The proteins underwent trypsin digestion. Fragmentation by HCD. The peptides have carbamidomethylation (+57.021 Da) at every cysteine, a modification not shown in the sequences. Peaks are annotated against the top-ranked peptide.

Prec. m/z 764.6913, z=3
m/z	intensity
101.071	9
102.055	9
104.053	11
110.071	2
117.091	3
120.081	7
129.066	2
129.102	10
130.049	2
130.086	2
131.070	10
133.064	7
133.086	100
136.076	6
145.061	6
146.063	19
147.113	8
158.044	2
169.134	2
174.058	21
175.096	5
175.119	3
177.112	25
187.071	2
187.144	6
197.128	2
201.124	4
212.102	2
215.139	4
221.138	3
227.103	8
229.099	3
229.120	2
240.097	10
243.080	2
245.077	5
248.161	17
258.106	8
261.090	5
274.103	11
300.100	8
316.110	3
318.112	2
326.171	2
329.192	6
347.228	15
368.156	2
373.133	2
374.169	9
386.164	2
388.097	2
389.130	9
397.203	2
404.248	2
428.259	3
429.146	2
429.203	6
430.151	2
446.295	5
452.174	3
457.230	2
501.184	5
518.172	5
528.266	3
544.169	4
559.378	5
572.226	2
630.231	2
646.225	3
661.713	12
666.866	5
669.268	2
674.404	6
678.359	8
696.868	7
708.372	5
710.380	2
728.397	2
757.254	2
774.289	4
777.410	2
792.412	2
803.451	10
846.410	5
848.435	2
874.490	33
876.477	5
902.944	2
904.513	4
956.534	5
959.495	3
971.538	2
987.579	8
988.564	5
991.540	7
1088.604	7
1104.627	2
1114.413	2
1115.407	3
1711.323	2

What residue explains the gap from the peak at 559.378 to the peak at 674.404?
Measured gap 115.026 versus residue mass 115.027: a match to aspartate (D).

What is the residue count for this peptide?
The peptide is 20 residues long.

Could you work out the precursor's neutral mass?
Neutral mass: 2291.052 Da; formula: (m/z − 1.00728) × 3.

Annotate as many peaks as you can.
y8: 874.490
b1: 174.058
a1: 146.063
y2: 248.161
y3: 347.228
imm M: 104.053
internal SGE: 274.103
y7: 803.451
y1-H2O: 129.102
imm E: 102.055
internal SGED: 389.130
imm Q: 101.071
y1: 147.113
b3-H2O: 300.100
y9: 987.579
y10: 1088.604
y6: 674.404
y6-NH3 2+: 329.192
y5: 559.378
b2: 261.090
y4: 446.295
b5-H2O: 544.169
y4-NH3 2+: 215.139
b3: 318.112
b2-H2O: 243.080
y1-NH3: 130.086
internal EQQ: 386.164
internal EDLV: 457.230
internal DEQ: 373.133
b4-H2O: 429.146
y14-H2O 2+: 792.412
internal EQQ-H2O: 368.156
y13-H2O 2+: 728.397

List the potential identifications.
* (+42.01)-MSGEDEQQEQTIAEDLVVTK (99%)

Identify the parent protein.
Proliferation-associated protein 2G4 (PA2G4, Q9UQ80), residues 1 to 20.

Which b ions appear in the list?
b1, b2 and b3.

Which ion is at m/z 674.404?
Peak at m/z 674.404, assigned y6: the last 6 residues (DLVVTK), charge 1+.